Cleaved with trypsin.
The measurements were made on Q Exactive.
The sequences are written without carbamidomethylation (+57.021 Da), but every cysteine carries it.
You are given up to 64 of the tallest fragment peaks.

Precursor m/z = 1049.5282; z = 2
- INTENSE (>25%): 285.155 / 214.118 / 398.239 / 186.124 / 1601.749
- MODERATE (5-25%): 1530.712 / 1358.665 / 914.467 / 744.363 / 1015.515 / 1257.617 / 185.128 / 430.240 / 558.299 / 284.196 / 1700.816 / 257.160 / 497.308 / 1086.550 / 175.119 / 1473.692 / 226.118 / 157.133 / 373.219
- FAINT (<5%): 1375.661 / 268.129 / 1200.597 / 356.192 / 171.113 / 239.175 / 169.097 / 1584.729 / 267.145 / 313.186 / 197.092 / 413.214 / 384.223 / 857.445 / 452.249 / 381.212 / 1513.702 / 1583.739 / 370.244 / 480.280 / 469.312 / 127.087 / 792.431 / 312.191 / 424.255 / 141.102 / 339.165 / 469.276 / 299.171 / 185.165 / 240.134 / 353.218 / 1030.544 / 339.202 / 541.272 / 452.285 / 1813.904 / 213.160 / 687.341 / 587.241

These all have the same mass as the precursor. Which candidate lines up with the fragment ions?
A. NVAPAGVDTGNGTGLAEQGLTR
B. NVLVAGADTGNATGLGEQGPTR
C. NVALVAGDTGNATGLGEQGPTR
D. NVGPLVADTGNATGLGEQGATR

Answer: C
The matched b and y ions number 4 for A, 17 for B, 22 for C and 3 for D.

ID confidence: 0.99
Fragment annotation: 157.133 [AL-CO internal]; 171.113 [VA internal]; 175.119 [y1]; 185.128 [AL internal]; 185.165 [LV-CO internal]; 186.124 [a2]; 197.092 [b2-NH3]; 213.160 [LV internal]; 214.118 [b2]; 257.160 [a3]; 267.145 [b3-H2O]; 268.129 [b3-NH3]; 284.196 [VAL internal]; 285.155 [b3]; 356.192 [y3-NH3]; 370.244 [a4]; 373.219 [y3]; 381.212 [b4-NH3]; 398.239 [b4]; 413.214 [y4-NH3]; 430.240 [y4]; 469.312 [a5]; 480.280 [b5-NH3]; 497.308 [b5]; 541.272 [y5-NH3]; 558.299 [y5]; 687.341 [y6]; 744.363 [y7]; 857.445 [y8]; 914.467 [y9]; 1015.515 [y10]; 1086.550 [y11]; 1200.597 [y12]; 1257.617 [y13]; 1358.665 [y14]; 1473.692 [y15]; 1530.712 [y16]; 1583.739 [y17-H2O]; 1584.729 [y17-NH3]; 1601.749 [y17]; 1700.816 [y18]; 1813.904 [y19]